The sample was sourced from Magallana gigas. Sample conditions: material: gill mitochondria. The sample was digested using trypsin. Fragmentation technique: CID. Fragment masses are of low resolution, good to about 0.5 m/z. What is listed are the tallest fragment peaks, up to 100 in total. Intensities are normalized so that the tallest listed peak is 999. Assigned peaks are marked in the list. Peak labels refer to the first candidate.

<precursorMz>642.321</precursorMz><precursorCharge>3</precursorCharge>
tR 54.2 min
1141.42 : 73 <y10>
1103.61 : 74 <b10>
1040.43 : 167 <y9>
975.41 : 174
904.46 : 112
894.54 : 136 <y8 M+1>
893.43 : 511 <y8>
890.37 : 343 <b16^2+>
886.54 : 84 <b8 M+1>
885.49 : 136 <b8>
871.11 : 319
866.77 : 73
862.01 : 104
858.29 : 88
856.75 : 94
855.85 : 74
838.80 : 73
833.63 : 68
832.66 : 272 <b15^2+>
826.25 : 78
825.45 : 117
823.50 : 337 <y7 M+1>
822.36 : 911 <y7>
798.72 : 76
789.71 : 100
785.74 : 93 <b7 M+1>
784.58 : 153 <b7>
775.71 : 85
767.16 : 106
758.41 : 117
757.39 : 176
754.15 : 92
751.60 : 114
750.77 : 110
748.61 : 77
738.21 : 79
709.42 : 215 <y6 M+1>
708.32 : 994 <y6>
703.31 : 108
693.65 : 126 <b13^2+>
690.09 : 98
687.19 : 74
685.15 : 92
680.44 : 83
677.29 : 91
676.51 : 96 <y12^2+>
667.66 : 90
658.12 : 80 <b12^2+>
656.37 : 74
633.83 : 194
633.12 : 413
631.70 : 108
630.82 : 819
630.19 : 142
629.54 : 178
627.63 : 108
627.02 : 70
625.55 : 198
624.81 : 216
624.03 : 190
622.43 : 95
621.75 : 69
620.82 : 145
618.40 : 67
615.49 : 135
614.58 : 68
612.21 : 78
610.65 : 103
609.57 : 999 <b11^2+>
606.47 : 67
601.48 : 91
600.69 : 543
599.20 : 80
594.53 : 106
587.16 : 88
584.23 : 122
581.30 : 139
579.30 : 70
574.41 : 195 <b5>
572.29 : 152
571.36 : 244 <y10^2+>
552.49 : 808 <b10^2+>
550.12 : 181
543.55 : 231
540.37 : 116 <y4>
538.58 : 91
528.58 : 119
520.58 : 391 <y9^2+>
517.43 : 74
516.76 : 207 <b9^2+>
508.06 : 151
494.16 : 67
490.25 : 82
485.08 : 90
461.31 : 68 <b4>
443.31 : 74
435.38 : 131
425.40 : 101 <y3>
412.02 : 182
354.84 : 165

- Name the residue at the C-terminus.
  It is lysine (K).

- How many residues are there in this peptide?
  Residue count: 17.

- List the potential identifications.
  {"KQGM(ox)LPLTFANPADYDK": 0.99}